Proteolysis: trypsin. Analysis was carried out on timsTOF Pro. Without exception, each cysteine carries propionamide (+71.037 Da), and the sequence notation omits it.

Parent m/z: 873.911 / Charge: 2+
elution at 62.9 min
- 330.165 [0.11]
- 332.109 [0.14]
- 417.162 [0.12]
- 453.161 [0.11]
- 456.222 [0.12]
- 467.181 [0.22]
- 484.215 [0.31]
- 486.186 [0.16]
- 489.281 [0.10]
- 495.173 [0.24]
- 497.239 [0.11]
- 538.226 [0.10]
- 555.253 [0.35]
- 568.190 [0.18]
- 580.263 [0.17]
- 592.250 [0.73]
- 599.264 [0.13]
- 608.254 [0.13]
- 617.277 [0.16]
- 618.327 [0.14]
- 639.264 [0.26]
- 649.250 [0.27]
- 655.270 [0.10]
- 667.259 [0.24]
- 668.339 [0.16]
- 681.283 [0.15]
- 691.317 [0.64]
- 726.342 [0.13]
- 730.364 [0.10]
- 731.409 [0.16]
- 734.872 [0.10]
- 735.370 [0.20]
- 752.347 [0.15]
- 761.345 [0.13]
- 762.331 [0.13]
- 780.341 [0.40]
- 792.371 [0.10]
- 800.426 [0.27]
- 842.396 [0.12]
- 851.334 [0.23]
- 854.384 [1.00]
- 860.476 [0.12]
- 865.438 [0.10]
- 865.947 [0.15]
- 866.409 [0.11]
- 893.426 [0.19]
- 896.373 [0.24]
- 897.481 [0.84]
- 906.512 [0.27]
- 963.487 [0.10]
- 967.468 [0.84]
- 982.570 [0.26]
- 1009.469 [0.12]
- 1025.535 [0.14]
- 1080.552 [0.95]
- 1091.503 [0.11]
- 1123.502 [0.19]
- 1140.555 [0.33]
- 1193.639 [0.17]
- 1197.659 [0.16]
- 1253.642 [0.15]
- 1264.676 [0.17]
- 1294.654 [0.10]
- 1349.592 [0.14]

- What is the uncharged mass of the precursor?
  1745.807 Da, found by subtracting 1.00728 from the m/z and multiplying the difference by 2.

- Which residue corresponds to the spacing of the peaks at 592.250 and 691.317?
  The spacing comes out at 99.067. That corresponds to valine (V), residue mass 99.068.

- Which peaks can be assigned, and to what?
  592.25 [y5]; 691.32 [y6 +V]; 854.38 [y7 +Y]; 967.47 [y8 +I]; 1080.55 [y9 +I]; 1294.65 [y11 +DV]; 792.37 [y14^2+ +SN[+0.9840]S]; 453.16 [b4]; 568.19 [b5 +D]; 667.26 [b6 +V]; 780.34 [b7 +I]; 893.43 [b8 +I]; 649.25 [b6-H2O]; 762.33 [b7-H2O]; 639.26 [a6]; 752.35 [a7]; 417.16 [int. N[+0.9840]SDV]

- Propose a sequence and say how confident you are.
  YSN[+0.9840]SDVIIYVGCGER
P(correct): 95%

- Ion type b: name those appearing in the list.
  b4, b5, b6, b7 and b8.

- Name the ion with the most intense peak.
  m/z 854.384: y7, the last 7 residues (YVGCGER), charge 1+.

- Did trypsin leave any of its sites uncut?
  Count: 0.